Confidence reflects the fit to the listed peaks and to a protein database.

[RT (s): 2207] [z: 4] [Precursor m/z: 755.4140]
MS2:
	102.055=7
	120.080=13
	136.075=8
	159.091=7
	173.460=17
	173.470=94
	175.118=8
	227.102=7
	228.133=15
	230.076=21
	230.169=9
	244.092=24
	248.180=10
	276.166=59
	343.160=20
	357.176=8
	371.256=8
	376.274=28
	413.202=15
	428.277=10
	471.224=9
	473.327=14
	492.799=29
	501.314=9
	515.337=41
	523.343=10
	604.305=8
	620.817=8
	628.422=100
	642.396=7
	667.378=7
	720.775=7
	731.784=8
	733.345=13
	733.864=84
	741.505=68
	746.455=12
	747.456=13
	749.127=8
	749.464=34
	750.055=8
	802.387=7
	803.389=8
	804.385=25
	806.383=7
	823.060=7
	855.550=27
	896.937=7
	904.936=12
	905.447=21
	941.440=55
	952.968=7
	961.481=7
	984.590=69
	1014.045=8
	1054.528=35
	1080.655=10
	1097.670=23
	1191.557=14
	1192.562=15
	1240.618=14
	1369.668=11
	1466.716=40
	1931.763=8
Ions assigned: y1 (175.12) | y2 (276.17) | y5 (604.31) | y6 (733.35) | y7 (804.39) | y8 (941.44) | y8(2+) (471.22) | y9 (1054.53) | y11 (1240.62) | y11(2+) (620.82) | y12 (1369.67) | y13 (1466.72) | y13(2+) (733.86) | y16(2+) (904.94) | y17(2+) (961.48) | b3 (515.34) | b4 (628.42) | b5 (741.51) | b6 (855.55) | b7 (984.59) | b8 (1097.67) | y17-NH3(2+) (952.97) | b8-NH3 (1080.66) | internal PE (227.10) | internal IN (228.13) | internal DN (230.08) | internal NE (244.09) | internal IDN (343.16) | internal INE (357.18) | internal PESV (413.20) | E immonium (102.06) | cleaved tag (230.17)
Peptide: [+229.1629]-TIAIINELIDNIPESVIHAENVDTR
Match confidence: 99%
Precursor error: +1.1 ppm
Bonds covered: 17 of 24
Order not shown by the fragments: T1-A3, D10-I12, S15-V16, N21-D23

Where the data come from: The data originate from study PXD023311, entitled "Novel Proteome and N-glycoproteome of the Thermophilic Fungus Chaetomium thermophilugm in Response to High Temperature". The sample was taken from Thermochaetoides thermophila. Experimental condition: strain: CGMCC 3.17990; material: mycelium; medium: CCM medium; time: 3 days growth; temperature: 30, 50 and 55 °C mixed in one TMT set; fraction: 1. Proteolysis was carried out with trypsin. Spectra were acquired by HCD fragmentation; the instrument was Q Exactive Plus.